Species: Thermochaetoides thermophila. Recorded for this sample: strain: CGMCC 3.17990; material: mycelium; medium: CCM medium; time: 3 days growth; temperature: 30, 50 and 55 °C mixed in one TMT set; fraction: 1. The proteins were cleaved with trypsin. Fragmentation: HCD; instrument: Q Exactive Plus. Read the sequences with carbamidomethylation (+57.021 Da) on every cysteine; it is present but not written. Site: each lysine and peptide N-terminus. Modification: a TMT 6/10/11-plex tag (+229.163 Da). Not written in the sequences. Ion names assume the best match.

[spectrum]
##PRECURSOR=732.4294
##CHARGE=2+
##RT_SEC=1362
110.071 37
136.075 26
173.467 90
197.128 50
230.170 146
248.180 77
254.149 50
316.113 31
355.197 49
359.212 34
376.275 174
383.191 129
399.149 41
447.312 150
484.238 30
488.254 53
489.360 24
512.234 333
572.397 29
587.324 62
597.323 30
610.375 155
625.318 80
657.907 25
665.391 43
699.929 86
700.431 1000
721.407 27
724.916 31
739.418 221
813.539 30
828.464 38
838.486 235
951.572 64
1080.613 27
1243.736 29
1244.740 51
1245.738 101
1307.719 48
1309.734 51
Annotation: cleaved tag (230.170), b1 (359.212), y1 (376.275), b2 (488.254), y2 (489.360), y3-CH4SO (572.397), b3 (587.324), parent-CH4SO^2+ (700.431), y5-CH4SO (813.539), b5 (828.464)
Suggested sequence: EEVLQM[+15.9949]LK (prob. 0.90)
PTMs: oxidation on M6
Formula: C59[13C]8H116N12[15N]2O19S
Monoisotopic mass: 1462.8471 Da
Share of listed intensity explained: 40%
Bonds covered: 6 of 7
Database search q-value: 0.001
Protein's organism: Chaetomium thermophilum
Precursor neutral mass: 1462.844 Da
Order not fixed by the main ion series: L4-Q5